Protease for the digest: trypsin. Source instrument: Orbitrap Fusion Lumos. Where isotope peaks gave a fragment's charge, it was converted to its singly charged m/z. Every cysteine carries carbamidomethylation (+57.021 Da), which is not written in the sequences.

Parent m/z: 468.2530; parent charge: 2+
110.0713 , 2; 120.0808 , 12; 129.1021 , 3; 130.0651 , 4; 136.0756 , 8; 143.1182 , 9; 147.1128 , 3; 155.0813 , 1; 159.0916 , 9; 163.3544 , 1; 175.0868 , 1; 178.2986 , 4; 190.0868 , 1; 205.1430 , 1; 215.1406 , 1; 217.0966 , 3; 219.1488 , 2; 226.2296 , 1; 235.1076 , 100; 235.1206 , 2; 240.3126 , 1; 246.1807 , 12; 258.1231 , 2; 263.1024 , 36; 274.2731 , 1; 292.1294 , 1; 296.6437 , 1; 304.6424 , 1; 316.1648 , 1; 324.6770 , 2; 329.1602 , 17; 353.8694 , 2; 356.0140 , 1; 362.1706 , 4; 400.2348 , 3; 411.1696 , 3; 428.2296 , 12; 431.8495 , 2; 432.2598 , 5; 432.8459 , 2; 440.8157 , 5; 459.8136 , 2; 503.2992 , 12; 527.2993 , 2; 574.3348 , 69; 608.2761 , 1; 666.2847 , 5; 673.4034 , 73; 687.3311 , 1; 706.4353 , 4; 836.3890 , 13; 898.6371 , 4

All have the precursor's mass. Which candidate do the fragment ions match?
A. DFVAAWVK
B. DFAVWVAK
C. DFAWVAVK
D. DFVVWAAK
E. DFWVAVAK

Best fit: A
Count of matched b and y ions: 8 for A, 4 for B, 4 for C, 5 for D and 3 for E.

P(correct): 0.99
Labelled peaks: 147.11 [y1], 246.18 [y2], 432.26 [y3], 503.30 [y4], 574.33 [y5], 673.40 [y6], 263.10 [b2], 362.17 [b3], 129.10 [y1-H2O], 235.11 [a2], 258.12 [int. AW], 329.16 [int. AAW], 428.23 [int. VAAW], 120.08 [F immonium], 159.09 [W immonium]